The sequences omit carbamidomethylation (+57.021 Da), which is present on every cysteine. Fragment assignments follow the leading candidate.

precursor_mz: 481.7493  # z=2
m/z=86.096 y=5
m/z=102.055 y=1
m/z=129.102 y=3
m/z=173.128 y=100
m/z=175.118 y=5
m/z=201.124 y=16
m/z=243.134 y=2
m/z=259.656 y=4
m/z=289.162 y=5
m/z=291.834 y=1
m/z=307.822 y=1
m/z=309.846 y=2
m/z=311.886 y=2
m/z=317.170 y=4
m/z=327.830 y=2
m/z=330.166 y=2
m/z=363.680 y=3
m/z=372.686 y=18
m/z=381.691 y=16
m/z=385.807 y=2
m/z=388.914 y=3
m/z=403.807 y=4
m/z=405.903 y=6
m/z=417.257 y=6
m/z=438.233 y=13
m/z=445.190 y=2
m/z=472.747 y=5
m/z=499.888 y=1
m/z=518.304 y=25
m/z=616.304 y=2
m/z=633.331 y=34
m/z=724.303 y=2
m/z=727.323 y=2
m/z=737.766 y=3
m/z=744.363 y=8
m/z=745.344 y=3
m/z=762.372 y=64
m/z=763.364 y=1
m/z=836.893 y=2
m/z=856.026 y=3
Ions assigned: y1 +R (175.118); y2 +N (289.162); y3 +K (417.257); y4 +T (518.304); y4++ (259.656); y5 +D (633.331); y5++ (317.170); y6 +E (762.372); y6++ (381.691); y7++ +L (438.233); b2 +SL (201.124); b3 +E (330.166); b4 +D (445.190); y5-NH3 (616.304); y6-H2O (744.363); y6-NH3 (745.344); y6-H2O++ (372.686); a2 (173.128); precursor-H2O++ (472.747); internal-LE (243.134); imm. L/I (86.096); imm. E (102.055)
Suggested sequence: SLEDTKNR [0.99]
Mods: none; Bonds covered: 7 of 7; Taxon: Homo sapiens; Neutral mass: 961.484 Da

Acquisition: This one is from Lathyrus oleraceus. Experimental condition: material: chloroplast membrane fraction; extract: sucrose gradient membrane fraction, in-gel tryptic digest. Digestion: trypsin. Analysis was carried out on Orbitrap Eclipse.